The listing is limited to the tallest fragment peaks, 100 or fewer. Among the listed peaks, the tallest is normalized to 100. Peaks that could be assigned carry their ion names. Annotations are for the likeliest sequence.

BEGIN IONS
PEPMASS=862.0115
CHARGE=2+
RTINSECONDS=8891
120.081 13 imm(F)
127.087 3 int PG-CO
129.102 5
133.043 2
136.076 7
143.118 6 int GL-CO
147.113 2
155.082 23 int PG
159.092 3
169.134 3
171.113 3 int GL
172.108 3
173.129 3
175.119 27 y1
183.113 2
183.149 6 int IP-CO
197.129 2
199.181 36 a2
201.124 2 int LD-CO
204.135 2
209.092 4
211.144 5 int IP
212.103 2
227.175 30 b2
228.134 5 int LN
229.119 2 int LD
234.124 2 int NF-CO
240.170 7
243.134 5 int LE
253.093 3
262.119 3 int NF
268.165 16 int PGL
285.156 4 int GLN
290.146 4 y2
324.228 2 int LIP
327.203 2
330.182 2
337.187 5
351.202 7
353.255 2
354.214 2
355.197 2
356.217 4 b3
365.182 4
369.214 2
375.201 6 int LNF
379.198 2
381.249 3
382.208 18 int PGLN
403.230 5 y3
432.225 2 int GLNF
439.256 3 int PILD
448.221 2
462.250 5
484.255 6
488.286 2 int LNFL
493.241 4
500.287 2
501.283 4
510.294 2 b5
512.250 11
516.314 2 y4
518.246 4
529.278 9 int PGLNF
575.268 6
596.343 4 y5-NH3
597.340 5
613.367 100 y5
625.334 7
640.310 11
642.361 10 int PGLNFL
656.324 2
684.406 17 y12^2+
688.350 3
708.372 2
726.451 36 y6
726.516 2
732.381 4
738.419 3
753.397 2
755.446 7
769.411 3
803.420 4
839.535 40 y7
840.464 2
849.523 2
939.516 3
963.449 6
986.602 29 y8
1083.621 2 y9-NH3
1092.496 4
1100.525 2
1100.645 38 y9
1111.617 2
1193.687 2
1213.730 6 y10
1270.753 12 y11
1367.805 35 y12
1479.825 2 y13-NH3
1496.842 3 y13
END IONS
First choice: ILEPGLNFLIPILDR (firm, 99%)
Modifications: none
Monoisotopic mass: 1722.0080 Da
Precursor error: +0.3 ppm
Explained intensity: 74%
Precursor neutral mass: 1722.008 Da
Residues the ladder does not order: none

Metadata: Biological source: Dicentrarchus labrax. Sample conditions: material: liver; time: 85 days of feeding. enzyme=trypsin. MS used: Q Exactive.